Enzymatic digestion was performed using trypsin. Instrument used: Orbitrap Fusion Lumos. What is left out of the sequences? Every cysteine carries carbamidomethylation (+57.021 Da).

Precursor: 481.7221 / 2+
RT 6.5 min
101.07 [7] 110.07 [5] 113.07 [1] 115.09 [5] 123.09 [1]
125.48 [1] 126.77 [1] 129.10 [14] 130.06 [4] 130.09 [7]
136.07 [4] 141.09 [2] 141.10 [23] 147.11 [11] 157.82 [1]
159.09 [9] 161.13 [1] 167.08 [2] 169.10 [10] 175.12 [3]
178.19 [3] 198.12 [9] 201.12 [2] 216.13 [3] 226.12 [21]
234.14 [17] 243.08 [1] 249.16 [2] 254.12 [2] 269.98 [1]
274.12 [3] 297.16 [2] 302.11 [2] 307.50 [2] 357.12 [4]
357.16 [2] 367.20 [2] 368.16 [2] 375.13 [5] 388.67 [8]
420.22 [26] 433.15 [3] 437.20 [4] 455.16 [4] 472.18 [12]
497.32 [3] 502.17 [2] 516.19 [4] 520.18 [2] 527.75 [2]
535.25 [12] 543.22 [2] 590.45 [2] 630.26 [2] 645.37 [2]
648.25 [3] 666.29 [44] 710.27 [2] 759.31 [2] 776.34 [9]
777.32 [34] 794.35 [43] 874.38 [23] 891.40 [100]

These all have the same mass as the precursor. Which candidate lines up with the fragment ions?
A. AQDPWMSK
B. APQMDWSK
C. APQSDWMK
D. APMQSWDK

Choice B, APQMDWSK. Matched b and y ions by option: 3 for A, 10 for B, 6 for C and 5 for D.

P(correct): 0.99
Peak labels: 891.40 y7 | 666.29 y5 | 794.35 y6 | 777.32 y6-NH3 | 420.22 y3 | 141.10 a2 | 874.38 y7-NH3 | 226.12 internal PQ | 234.14 y2 | 129.10 y1-H2O | 535.25 y4 | 472.18 internal PQMD | 147.11 y1 | 169.10 b2 | 776.34 y6-H2O | 159.09 W immonium | 198.12 internal PQ-CO | 388.67 y6-H2O^2+ | 130.09 y1-NH3 | 101.07 Q immonium | 375.13 internal QMD | 437.20 y7-H2O^2+ | 274.12 internal WS | 216.13 y2-H2O | 543.22 b5 | 520.18 internal MDWS | 302.11 internal DW | 297.16 b3